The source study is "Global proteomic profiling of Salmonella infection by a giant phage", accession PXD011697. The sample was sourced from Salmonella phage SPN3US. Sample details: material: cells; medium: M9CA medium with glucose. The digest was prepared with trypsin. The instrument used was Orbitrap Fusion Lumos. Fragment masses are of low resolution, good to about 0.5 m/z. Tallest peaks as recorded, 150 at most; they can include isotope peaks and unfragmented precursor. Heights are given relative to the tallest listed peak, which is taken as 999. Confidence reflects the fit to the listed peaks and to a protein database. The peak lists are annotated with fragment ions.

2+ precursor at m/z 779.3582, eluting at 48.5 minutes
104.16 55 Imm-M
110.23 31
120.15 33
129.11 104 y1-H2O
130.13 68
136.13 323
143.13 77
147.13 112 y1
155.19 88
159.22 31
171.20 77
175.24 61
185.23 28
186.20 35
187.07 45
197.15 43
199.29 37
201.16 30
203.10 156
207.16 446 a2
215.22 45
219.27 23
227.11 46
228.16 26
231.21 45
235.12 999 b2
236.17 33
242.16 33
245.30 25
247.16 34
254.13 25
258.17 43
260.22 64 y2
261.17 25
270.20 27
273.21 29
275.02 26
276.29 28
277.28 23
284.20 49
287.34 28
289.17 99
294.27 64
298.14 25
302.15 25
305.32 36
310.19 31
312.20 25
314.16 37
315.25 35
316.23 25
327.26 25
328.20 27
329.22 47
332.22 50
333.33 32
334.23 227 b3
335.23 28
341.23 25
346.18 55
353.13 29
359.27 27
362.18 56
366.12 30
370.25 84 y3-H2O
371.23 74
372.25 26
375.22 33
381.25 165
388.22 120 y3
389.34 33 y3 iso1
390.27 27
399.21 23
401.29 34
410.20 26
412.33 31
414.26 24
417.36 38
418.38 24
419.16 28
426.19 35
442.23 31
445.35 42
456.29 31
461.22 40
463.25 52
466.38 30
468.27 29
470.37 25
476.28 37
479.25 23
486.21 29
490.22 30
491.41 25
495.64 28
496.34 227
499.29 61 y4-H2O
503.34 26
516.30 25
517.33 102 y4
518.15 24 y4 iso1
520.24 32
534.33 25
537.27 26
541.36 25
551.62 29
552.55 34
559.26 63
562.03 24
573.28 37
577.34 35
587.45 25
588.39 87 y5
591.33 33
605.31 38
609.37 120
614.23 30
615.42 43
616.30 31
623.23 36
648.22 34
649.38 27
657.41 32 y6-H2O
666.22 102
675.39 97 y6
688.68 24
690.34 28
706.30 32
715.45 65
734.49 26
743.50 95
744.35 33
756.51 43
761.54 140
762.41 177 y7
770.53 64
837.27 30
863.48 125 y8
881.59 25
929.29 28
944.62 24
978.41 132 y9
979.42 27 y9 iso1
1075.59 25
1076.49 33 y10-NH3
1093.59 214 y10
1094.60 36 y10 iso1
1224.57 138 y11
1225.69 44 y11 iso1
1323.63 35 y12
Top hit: YAVMDDTSSAEQLK
Confidence: very high
Modifications: none | Chemical formula: C65H104N16O26S | Calculated monoisotopic mass: 1556.7028 Da | Error: -0.6 ppm | Matched intensity: 40% | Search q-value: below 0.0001 | Order taken from the database: Y1-A2